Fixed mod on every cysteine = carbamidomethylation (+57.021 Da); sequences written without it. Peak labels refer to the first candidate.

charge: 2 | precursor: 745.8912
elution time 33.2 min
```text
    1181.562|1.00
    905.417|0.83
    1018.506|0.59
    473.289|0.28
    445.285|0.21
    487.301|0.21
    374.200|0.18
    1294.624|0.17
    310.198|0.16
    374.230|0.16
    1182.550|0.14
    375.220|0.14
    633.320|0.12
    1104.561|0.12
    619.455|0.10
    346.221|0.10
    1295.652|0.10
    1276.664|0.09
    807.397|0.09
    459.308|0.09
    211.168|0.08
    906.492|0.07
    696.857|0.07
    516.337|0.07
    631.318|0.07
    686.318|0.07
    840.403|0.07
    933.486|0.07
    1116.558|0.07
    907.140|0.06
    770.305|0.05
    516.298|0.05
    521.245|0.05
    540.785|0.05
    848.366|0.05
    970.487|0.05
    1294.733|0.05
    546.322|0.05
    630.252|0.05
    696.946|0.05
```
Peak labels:
  374.200 int(PLY)
  375.220 y(3)
  445.285 a(4)
  473.289 b(4)
  633.320 y(5)
  848.366 y(7)
  905.417 y(8)
  970.487 b(9)-NH3
  1018.506 y(9)
  1116.558 b(10)
  1181.562 y(10)
  1182.550 y(10) 13C
  1276.664 y(11)-H2O
  1294.624 y(11)
Suggested sequence: VPLYIGSQEEVEK (0.99)
Modifications: none | Precursor mass error: +1.0 ppm | Matched intensity: 64% | Bond coverage: 7 of 12 | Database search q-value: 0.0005 | Protein match: fructose-bisphosphatase (COLO4_14651, A0A1R3JRM5) | Taxon: Corchorus olitorius | Precursor neutral mass: 1489.768 Da | Order not shown by the fragments: V1-P2, S7-Q8, V11-K13

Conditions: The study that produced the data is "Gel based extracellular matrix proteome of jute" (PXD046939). Taxonomy: Corchorus olitorius. Conditions of this sample: strain: O-4; material: seedling. Enzyme: trypsin. Instrument for these spectra: TripleTOF 6600.